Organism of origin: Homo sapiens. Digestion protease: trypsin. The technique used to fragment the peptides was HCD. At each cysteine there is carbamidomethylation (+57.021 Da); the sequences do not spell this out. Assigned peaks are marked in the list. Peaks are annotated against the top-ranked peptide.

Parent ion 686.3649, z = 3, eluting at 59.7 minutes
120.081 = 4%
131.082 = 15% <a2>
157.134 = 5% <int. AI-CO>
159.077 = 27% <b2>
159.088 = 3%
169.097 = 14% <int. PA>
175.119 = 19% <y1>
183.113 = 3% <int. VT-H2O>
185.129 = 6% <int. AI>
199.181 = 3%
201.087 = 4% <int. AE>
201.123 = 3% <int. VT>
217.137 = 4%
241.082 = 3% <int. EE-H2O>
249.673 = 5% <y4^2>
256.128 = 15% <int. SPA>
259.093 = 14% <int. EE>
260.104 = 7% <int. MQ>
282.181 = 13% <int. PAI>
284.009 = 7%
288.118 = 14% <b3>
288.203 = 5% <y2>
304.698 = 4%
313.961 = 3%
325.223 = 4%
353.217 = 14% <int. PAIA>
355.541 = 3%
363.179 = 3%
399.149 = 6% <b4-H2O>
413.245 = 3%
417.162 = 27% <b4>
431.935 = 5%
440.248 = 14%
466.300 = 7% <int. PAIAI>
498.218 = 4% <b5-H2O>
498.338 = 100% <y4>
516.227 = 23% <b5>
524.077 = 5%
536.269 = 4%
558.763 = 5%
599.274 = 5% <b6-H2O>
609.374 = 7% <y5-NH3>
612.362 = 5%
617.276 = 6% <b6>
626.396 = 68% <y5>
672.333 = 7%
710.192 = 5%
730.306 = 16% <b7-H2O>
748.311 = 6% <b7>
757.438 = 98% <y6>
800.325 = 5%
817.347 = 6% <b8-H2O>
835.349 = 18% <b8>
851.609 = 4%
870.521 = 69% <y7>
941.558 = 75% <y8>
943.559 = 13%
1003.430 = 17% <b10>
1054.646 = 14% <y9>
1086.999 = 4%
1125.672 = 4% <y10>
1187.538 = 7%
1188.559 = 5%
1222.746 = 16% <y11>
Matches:
1. SAEEVTMSPAIAIMQPILR (99%)
PTMs: none; Molecular formula: C89H153N23O28S2; Error: +1.5 ppm; Share of listed intensity explained: 86%; Source protein: Inositol 1,4,5-trisphosphate-gated calcium channel ITPR2 (ITPR2, Q14571); Measured neutral mass: 2056.073 Da